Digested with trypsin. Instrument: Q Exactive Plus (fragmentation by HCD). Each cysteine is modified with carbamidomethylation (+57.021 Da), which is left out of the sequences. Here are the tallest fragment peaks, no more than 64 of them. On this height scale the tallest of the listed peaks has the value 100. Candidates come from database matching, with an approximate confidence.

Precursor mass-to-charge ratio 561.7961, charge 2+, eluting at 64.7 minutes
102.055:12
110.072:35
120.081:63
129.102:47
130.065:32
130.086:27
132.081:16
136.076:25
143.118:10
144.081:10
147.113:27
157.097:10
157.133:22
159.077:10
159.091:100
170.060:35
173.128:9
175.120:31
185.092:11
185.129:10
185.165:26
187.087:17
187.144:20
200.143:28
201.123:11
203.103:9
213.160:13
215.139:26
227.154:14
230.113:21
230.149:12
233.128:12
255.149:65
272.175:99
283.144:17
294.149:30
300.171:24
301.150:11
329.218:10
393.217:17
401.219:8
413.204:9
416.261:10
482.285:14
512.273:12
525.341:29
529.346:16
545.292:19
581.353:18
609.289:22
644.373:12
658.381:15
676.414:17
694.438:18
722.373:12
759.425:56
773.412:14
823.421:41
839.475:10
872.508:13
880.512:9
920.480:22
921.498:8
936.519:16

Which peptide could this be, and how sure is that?
WLTLSEVM(+15.99)K (99%)

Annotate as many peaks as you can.
y1 (147.113), y2 (294.149), y3 (393.217), y5 (609.289), y6 (722.373), y7 (823.421), b2 (300.171), b3 (401.219), y1-H2O (129.102), y1-NH3 (130.086), y2-CH4SO (230.149), y3-CH4SO (329.218), y5-CH4SO (545.292), y6-CH4SO (658.381), y7-CH4SO (759.425), y8-CH4SO (872.508), a2 (272.175), Imm-E (102.055), Imm-W (159.091)
Probable co-eluting peptide: ELWLVIHGR [z=2] - y1 (175.120), y4 (482.285), y5 (581.353), y6 (694.438), y7 (880.512)